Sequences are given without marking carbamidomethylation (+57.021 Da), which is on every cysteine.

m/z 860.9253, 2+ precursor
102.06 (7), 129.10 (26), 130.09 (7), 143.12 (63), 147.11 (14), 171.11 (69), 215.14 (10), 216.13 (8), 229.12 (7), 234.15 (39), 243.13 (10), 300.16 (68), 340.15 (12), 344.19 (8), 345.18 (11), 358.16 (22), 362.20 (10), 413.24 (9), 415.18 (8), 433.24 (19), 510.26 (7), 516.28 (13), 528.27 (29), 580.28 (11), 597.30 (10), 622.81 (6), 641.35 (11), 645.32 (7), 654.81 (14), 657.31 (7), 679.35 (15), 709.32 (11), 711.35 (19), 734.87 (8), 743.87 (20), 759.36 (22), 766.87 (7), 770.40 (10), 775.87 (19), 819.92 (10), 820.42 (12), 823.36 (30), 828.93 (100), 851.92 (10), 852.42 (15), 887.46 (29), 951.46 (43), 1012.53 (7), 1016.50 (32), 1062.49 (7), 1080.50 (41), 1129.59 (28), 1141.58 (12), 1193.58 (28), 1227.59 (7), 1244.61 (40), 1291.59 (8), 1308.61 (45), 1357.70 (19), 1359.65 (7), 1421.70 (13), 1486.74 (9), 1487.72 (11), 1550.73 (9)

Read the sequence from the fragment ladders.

Precursor at m/z 860.9253 and 2+, hence neutral mass 1719.836 Da.

With water plus a proton (19.018) as the starting point, the y ladder from the C-terminus reads:
y1 147.11: +128.09 = K
y2 234.15: +87.04 = S
y3 362.20: +128.05 = Q
y4 433.24: +71.04 = A
y5 580.28: +147.04 = M(+15.99)
y6 709.32: +129.04 = E
y7 823.36: +114.04 = N
y8 951.46: +128.10 = K
y9 1080.50: +129.04 = E
y10 1193.58: +113.08 = L/I
y11 1308.61: +115.03 = D
y12 1421.70: +113.09 = L/I
y13 1550.73: +129.03 = E
MH+ minus the last y ion: 170.11 = perhaps A + V, or G + L/I (order unknown)

b ladder as read from the N-terminus, with a proton (1.007) as the base:
b2 171.11: +170.10 = perhaps A + V, or G + L/I (order unknown)
b3 300.16: +129.05 = E
b4 413.24: +113.08 = L/I
b5 528.27: +115.03 = D
b6 641.35: +113.08 = L/I
b7 770.40: +129.05 = E
b9 1012.53: +242.13 = perhaps E + L/I, or K + N (order unknown)
b10 1141.58: +129.05 = E
b12 1359.65: +218.07 = perhaps A + M(+15.99), or M + S (order unknown)
b13 1487.72: +128.07 = Q
Final b -> MH+ less water: 215.11 = perhaps K + S (order unknown)

That gives <gap 170.10>ELDLEKNEM[Oxidation]AQSK; these steps do not settle the rest. L = Leu or Ile.

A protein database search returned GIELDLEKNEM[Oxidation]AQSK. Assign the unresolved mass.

The gap of 170.10 is GI, calculated 170.106.
The peptide's calculated mass is 1719.835 Da.

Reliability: confident, 99%
Interpreted peaks:
imm E	102.06
y1-H2O	129.10
y1-NH3	130.09
a2	143.12
y1	147.11
b2	171.11
IE-CO internal	215.14
y2-H2O	216.13
LD internal	229.12
y2	234.15
IE internal	243.13
b3	300.16
ELD-H2O internal	340.15
y3-H2O	344.19
y3-NH3	345.18
ELD internal	358.16
y3	362.20
b4	413.24
y4	433.24
b5-H2O	510.26
y5-CH4SO	516.28
b5	528.27
y5	580.28
y10²⁺	597.30
y11-CH4SO²⁺	622.81
b6	641.35
y6-CH4SO	645.32
y11²⁺	654.81
y12-CH4SO²⁺	679.35
y6	709.32
y12²⁺	711.35
y13-CH4SO²⁺	743.87
y7-CH4SO	759.36
y13-H2O²⁺	766.87
b7	770.40
y13²⁺	775.87
y7	823.36
p-CH4SO²⁺	828.93
p-H2O²⁺	851.92
p-NH3²⁺	852.42
y8-CH4SO	887.46
y8	951.46
b9	1012.53
y9-CH4SO	1016.50
y9-H2O	1062.49
y9	1080.50
y10-CH4SO	1129.59
b10	1141.58
y10	1193.58
y11-CH4SO	1244.61
y11-NH3	1291.59
y11	1308.61
y12-CH4SO	1357.70
b12	1359.65
y12	1421.70
y13-CH4SO	1486.74
b13	1487.72
y13	1550.73